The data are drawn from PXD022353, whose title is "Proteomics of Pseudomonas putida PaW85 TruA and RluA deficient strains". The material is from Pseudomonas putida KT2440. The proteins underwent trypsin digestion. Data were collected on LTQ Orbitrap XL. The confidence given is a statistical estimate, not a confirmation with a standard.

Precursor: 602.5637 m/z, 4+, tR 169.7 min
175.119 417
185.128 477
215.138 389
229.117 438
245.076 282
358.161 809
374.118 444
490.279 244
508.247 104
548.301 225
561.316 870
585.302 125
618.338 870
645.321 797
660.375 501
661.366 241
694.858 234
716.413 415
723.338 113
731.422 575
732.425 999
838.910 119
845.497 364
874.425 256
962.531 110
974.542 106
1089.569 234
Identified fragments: 175.119 y1 +R, 490.279 y4 +AML, 561.316 y5 +A, 731.422 y7 +AV, 645.321 b11++, 694.858 b12++ +V, 838.910 b16++, 874.425 b17++ +A
Candidates, best first:
1) RLAREEGIFC[Carbamidomethyl]GVSSGGAVAAMLR, fairly high, 90%
Theoretical neutral mass: 2406.2260 Da | Mass error: -0.1 ppm | Backbone bonds with an ion: 7 of 22 | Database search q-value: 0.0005 | Species: Pseudomonas putida | Measured neutral mass: 2406.226 Da | Order not shown by the fragments: R1-G11, S13-G16, A20-L22